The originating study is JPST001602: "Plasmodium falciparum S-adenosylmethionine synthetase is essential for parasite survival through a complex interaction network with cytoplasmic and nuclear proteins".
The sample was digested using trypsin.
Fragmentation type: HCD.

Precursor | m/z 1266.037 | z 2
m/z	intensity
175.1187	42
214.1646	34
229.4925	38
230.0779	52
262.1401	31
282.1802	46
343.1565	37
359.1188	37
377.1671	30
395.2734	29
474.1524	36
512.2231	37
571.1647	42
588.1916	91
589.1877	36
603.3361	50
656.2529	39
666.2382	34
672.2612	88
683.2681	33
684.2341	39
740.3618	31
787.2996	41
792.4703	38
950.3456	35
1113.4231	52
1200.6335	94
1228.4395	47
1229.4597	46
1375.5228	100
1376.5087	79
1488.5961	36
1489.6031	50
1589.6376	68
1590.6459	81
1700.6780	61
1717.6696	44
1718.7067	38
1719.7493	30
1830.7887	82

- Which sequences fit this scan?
  NDENDIIQTLFDYYDC[Carbamidomethyl]SYDK
Confidence: firm, 99%

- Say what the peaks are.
  230.0779  b2
262.1401  y2
359.1188  b3
571.1647  b5-NH3
588.1916  b5
672.2612  y5
683.2681  b6-H2O
684.2341  b6-NH3
787.2996  y6
950.3456  y7
1113.4231  y8
1228.4395  y9
1375.5228  y10
1488.5961  y11
1489.6031  y11 isotope
1589.6376  y12
1590.6459  y12 isotope
1700.6780  y13-NH3
1830.7887  y14

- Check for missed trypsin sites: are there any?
  Zero.

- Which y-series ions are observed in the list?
  y2, y5, y6, y7, y8, y9, y10, y11, y12 and y14.